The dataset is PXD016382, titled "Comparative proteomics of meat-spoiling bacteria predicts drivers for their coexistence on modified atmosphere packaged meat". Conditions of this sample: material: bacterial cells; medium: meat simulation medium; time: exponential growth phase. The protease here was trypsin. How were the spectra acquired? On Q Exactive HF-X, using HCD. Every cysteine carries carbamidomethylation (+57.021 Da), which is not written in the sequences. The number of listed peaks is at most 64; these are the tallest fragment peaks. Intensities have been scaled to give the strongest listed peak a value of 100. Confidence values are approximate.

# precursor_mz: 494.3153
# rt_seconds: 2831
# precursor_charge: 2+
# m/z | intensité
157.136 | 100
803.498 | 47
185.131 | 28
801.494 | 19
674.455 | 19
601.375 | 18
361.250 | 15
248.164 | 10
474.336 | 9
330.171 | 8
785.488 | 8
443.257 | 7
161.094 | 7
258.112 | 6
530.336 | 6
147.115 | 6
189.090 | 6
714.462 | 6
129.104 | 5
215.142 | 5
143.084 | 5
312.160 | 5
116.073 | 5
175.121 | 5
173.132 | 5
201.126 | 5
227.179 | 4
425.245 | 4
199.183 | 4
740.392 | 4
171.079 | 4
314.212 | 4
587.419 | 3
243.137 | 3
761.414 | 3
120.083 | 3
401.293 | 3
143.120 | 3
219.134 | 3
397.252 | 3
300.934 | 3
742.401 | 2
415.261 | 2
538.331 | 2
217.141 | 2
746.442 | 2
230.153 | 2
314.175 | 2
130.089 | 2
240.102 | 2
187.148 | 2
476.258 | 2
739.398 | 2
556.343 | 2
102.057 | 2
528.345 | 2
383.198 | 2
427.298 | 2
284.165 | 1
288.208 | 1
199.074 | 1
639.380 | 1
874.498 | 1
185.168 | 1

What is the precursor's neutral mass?
Mass (neutral) 986.616 Da, computed as (m/z − 1.00728) × 2.

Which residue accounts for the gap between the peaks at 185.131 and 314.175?
Observed 129.044, residue mass 129.043, matched to glutamate (E).

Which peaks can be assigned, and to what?
y1 +K 147.12
y2 +T 248.16
y3 +L 361.25
y4 +I 474.34
y5 +I 587.42
y6 +S 674.46
y7 +E 803.50
b2 +AI 185.13
b3 +E 314.18
y1-H2O 129.10
y1-NH3 130.09
y2-H2O 230.15
y7-H2O 785.49
b4-H2O 383.20
a2 157.14
int. SI-CO 173.13
int. LT-CO 187.15
int. II-CO 199.18
int. SI 201.13
int. LT 215.14
int. II 227.18
int. IE 243.14
int. IES-H2O 312.16
int. SII 314.21
int. IES 330.17
int. SIIL 427.30
int. IESI 443.26
immonium E 102.06

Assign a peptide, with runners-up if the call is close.
AIESIILTK [confident]
Probably co-isolated: STSLAEIIR/2 at m/z 495.29, with y1 175.12, b2 189.09, y2 288.21, y3 401.29, y4 530.34, y5 601.38, y6 714.46, y7 801.49